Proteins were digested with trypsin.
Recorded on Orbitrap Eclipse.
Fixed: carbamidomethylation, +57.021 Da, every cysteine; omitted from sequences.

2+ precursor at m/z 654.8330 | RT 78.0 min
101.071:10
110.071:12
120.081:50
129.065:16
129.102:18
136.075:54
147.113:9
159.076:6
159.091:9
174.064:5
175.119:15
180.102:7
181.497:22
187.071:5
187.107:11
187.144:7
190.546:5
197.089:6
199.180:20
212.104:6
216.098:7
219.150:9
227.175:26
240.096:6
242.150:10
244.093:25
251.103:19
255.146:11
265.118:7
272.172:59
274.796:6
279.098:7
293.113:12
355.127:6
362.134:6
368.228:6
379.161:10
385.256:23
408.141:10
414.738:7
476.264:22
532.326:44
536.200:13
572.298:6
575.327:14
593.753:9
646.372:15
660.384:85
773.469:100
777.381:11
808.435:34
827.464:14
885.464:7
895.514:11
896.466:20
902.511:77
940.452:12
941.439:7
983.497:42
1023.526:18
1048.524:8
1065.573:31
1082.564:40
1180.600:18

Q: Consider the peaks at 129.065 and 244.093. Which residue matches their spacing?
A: The two peaks differ by 115.028; this matches aspartate (D), residue mass 115.027.

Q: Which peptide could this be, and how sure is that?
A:
  GADYEIQFLPR, 99%

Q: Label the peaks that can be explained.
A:
  101.071 a2
  120.081 immonium F
  129.065 b2
  136.075 immonium Y
  159.076 int(AD-CO)
  175.119 y1
  187.071 int(AD)
  216.098 a3
  242.150 int(IQ)
  244.093 b3
  251.103 int(DY-CO)
  255.146 y2-NH3
  265.118 int(YE-CO)
  272.172 y2
  279.098 int(DY)
  293.113 int(YE)
  368.228 y3-NH3
  385.256 y3
  408.141 int(DYE)
  532.326 y4
  536.200 b5
  660.384 y5
  773.469 y6
  902.511 y7
  1065.573 y8
  1180.600 y9

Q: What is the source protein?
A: Bacterial alpha-2-macroglobulin MG10 domain-containing protein (TGME49_288000, S8EWM8), residues 1986 to 1996.